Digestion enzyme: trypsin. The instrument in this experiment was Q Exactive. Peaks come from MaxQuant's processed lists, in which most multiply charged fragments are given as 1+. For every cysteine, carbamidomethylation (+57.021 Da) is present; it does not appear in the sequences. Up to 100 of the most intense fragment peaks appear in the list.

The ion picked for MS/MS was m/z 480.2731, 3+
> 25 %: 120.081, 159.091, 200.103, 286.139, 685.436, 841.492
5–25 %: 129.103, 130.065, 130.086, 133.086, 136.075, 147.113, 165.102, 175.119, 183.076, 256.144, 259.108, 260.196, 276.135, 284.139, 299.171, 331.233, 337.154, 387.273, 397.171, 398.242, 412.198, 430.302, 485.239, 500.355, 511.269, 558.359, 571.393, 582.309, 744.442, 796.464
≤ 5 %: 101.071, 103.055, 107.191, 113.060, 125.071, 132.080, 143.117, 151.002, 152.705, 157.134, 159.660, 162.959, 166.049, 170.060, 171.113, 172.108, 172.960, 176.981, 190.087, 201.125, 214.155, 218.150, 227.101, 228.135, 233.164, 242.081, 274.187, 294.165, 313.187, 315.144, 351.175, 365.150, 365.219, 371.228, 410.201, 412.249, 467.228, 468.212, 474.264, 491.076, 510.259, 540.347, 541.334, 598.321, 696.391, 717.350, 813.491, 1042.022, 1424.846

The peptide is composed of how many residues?
Length: 13 residues.

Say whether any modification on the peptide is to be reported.
No.

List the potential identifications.
AQLGDLPWQVAIK
Est. probability: 99%
Close rivals: n/a

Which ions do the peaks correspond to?
y1+ +K (147.113), y2+ +I (260.196), y3+ +A (331.233), y4+ +V (430.302), y5+ +Q (558.359), y6+ +W (744.442), y7+ +P (841.492), b2+ +AQ (200.103), b3+ +L (313.187), b5+ +GD (485.239), b6+ +L (598.321), y1-H2O+ (129.103), y1-NH3+ (130.086), y5-NH3+ (541.334), b2-NH3+ (183.076), b5-H2O+ (467.228), b5-NH3+ (468.212), a2+ (172.108), parent-H2O+++ (474.264), int. LGD (286.139), int. QLG (299.171), int. PWQ (412.198), int. PWQV (511.269), Q immonium (101.071), W immonium (159.091)

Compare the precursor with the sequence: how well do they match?
Compared with the calculated m/z (480.2733), the error amounts to -0.4 ppm.